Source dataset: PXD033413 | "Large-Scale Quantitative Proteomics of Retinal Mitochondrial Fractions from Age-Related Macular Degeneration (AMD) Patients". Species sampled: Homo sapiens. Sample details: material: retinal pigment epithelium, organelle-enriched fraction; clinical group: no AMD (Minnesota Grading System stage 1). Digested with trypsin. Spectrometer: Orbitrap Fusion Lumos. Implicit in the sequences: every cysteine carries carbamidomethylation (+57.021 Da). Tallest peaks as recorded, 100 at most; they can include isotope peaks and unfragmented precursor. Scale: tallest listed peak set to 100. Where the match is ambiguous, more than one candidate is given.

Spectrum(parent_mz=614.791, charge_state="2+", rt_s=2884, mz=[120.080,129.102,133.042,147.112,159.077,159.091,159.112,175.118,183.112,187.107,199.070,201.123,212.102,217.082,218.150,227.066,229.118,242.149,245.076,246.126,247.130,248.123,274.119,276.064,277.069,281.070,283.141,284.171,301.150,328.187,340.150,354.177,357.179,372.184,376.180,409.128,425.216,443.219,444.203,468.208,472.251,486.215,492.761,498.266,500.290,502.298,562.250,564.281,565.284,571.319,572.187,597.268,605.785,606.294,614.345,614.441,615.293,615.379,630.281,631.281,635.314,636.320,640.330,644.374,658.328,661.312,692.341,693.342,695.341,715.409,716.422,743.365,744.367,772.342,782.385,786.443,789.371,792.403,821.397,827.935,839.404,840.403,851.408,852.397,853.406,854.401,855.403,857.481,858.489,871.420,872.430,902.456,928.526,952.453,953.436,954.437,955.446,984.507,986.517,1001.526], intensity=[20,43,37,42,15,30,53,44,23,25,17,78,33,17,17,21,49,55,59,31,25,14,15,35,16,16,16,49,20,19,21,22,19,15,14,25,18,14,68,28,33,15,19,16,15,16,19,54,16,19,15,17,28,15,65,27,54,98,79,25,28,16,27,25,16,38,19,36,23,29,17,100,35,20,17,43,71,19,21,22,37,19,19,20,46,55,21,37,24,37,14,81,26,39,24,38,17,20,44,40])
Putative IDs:
#1 EDLQLWCHK	confident, 99%
Modifications: only the fixed ones
Formula: C54H81N15O16S
Calculated monoisotopic mass: 1227.5706 Da
Matched intensity: 29%
Neutral mass: 1227.567 Da
Order not fixed by the main ion series: E1-D2
Assignments:
y5	743.37
y4	630.28
y3	444.20
b2	245.08
y6-NH3	854.40
y2	284.17
y1-H2O	129.10
y1	147.11
y6	871.42
imm. C(cam)	133.04
y5 13C	744.37
imm. W	159.09
b4-H2O	468.21
precursor-H2O++	605.79
y4 13C	631.28
b2-H2O	227.07
y6-NH3 13C	855.40
b3-H2O	340.15
y7	984.51
y7++	492.76
int(DLQ)	357.18
a2	217.08
y5++	372.18
b4	486.22
y6 13C	872.43